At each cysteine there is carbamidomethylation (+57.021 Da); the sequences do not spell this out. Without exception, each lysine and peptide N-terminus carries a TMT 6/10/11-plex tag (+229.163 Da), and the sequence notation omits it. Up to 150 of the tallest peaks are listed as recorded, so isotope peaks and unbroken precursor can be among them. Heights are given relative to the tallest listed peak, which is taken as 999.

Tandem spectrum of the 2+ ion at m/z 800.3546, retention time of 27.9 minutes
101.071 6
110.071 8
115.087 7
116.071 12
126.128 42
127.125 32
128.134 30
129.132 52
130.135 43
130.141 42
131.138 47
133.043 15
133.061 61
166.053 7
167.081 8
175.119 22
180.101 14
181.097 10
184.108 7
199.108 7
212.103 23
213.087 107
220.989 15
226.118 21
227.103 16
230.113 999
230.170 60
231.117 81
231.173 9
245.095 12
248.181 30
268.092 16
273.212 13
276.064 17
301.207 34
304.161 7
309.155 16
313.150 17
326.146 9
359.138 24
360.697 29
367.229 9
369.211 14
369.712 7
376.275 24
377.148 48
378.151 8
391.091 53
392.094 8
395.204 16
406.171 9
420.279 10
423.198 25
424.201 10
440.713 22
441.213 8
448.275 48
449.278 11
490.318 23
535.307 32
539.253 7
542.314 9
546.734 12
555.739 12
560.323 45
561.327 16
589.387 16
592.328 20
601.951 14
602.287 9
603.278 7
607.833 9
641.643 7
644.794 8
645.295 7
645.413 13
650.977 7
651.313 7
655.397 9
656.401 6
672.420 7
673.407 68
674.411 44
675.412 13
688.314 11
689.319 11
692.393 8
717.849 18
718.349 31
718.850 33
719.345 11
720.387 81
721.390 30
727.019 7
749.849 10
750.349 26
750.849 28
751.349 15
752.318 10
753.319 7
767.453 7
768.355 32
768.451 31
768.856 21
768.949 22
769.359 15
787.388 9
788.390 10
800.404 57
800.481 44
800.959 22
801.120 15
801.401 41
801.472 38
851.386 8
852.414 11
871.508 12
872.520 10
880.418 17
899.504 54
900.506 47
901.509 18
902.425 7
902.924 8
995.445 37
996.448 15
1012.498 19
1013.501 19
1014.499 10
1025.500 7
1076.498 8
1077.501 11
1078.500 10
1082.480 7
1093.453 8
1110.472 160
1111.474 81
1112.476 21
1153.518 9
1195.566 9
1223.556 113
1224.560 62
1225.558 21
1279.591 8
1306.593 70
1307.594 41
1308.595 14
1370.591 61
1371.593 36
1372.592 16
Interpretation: AFSGQCDDLM(ox)PN
Estimated confidence: confident
Mods: oxidation on M10; Monoisotopic mass: 1598.6908 Da; Precursor mass error: +2.4 ppm; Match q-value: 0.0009; Neutral mass: 1598.695 Da; Termini: one end was not made by the enzyme
Fragment matches:
230.113 y2
1110.472 b8
1223.556 b9
213.087 y2-NH3
720.387 b5
231.117 y2 iso1
1111.474 b8 iso1
1306.593 b10-CH4SO
1224.560 b9 iso1
133.061 y1
1370.591 b10
230.170 intact tag
391.091 internal CDD
129.132 tag reporter
377.148 y3
448.275 b2
131.138 tag reporter
130.135 tag reporter
130.141 tag reporter
126.128 tag reporter
1307.594 b10-CH4SO iso1
995.445 b7
1371.593 b10 iso1
301.207 b1
127.125 tag reporter
768.355 precursor-CH4SO(2+)
535.307 b3
721.390 b5 iso1
128.134 tag reporter
359.138 y3-H2O
212.103 y2-H2O
768.856 precursor-CH4SO(2+) iso1
1225.558 b9 iso2
1112.476 b8 iso2
592.328 b4
880.418 b6
313.150 y3-CH4SO
276.064 internal CD
1372.592 b10 iso2
996.448 b7 iso1
133.043 imm C(cam)
769.359 precursor-CH4SO(2+) iso2
1308.595 b10-CH4SO iso2
273.212 a1
245.095 internal M(ox)P
449.278 b2 iso1
420.279 a2
1195.566 a9
231.173 intact tag iso1
692.393 a5
392.094 internal CDD iso1
378.151 y3 iso1
1093.453 b8-NH3
1082.480 a8
101.071 imm Q

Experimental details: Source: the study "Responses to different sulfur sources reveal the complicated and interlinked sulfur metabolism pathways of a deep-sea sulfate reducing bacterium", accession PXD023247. This one is from Oceanidesulfovibrio marinus. Experimental condition: run type: fraction series; strain: CS1; material: cells. Digestion of the proteins employed trypsin. Spectra from Q Exactive Plus, fragmentation method HCD.